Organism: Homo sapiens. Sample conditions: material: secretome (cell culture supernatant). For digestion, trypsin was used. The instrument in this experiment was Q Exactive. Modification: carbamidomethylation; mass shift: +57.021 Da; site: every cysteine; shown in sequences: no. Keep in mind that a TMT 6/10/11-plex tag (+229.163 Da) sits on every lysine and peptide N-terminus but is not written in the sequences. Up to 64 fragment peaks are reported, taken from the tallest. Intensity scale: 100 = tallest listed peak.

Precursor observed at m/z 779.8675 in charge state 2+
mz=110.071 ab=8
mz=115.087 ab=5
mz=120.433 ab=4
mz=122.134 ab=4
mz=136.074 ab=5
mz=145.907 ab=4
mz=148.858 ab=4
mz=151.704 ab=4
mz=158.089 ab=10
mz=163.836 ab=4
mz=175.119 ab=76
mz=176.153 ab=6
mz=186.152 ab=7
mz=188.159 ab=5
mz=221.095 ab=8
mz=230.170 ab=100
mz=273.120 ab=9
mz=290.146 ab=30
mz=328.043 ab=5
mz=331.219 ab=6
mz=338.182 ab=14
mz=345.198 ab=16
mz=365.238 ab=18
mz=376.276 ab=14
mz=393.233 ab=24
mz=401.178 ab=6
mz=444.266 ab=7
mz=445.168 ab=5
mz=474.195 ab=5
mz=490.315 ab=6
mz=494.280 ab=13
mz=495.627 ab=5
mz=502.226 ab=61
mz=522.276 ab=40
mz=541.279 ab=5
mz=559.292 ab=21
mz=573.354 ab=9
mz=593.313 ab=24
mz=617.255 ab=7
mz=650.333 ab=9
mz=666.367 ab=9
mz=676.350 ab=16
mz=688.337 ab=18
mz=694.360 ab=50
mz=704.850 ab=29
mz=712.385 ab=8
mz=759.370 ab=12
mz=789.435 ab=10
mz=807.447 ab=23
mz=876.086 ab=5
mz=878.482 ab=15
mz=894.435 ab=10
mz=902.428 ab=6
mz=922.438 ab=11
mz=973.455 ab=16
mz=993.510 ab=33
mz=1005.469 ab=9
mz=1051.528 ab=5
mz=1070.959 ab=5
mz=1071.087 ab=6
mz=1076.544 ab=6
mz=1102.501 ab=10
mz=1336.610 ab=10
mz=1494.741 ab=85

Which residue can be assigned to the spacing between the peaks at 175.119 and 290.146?
The residue matching the gap of 115.027 is aspartate (D), residue mass 115.027.

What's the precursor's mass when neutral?
(m/z − 1.00728) × 2 = 1557.720 Da.

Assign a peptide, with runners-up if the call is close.
YEATIADM[Oxidation]EDR
P(correct): 99%

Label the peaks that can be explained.
mz,ion
175.119,y1
290.146,y2
393.233,b1
522.276,b2
593.313,b3
694.360,b4
807.447,b5
878.482,b6
993.510,b7
273.120,y2-17
401.178,y3-18
502.226,y4-64
617.255,y5-64
902.428,y8-64
973.455,y9-64
1102.501,y10-64
676.350,b4-18
789.435,b5-18
1076.544,b8-64
365.238,a1
494.280,a2
666.367,a4
136.074,Y immonium
230.170,cleaved tag

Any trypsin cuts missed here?
No missed cleavages.

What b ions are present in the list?
b1, b2, b3, b4, b5, b6 and b7.

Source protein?
Myosin-14 (MYH14, Q7Z406), residues 1049 to 1059.

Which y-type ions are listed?
y1 and y2.